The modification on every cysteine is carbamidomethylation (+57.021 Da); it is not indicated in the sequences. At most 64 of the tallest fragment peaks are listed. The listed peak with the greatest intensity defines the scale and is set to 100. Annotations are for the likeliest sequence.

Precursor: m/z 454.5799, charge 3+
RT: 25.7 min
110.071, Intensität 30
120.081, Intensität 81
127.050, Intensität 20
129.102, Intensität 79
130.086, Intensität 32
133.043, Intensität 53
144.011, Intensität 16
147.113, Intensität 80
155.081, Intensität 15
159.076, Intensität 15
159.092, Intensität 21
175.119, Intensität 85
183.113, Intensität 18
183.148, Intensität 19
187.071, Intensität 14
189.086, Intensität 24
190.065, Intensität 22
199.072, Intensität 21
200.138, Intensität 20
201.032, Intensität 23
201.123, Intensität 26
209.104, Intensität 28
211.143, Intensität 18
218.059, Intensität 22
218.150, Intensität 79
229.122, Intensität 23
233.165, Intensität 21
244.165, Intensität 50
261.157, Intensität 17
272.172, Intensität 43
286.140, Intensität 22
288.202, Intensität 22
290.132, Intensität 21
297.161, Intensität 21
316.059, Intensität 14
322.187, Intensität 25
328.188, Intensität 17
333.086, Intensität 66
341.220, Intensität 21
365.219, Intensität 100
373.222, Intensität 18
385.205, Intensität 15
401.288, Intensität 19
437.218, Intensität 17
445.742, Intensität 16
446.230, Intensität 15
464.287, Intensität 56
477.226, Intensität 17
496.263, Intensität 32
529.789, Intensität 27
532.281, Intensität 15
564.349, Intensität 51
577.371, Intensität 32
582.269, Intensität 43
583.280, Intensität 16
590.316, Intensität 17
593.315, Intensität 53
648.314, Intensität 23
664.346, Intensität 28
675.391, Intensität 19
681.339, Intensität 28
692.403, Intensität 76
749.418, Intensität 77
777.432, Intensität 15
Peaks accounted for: y_1 +R at 175.119 | y_4 +PSH at 496.263 | y_5 +P at 593.315 | y_5 2+ at 297.161 | y_6 +A at 664.346 | y_7 +I at 777.432 | b_2 +LD at 229.122 | b_3 +V at 328.188 | b_4 +G at 385.205 | a_2 at 201.123 | H immonium at 110.071
Peptide matches:
- LDVGEAIAPPSHR, confident
Mods: none
Chemical formula: C59H96N18O19
Precursor mass error: +5.8 ppm
Backbone bonds with an ion: 8 of 12
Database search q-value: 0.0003
From protein: Proline, glutamate and leucine rich protein 1 (PELP1, E1BDV5)
Residues: 601-613
Organism: Bos taurus
Neutral mass: 1360.718 Da
Likely co-fragmented peptide: CGDLVFAK (2+, m/z 455.23): y_1 at 147.113 | b_2 at 218.059 | y_2 at 218.150 | b_3 at 333.086 | y_3 at 365.219 | y_4 at 464.287 | y_5 at 577.371 | y_7 at 749.418

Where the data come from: The origin of the sample is Bos taurus. Rumen epithelium ground in liquid nitrogen, lysed in urea buffer, reduced, alkylated, acetone precipitated, trypsin digested and C18 desalted. Label-free nanoLC-MS/MS on a C18 column with a Q Exactive HF, data-dependent top-40 HCD. The sample: strain: Holstein; material: rumen epithelium. The protein sample was treated with trypsin for digestion. Acquisition details: instrument Q Exactive HF, fragmentation HCD.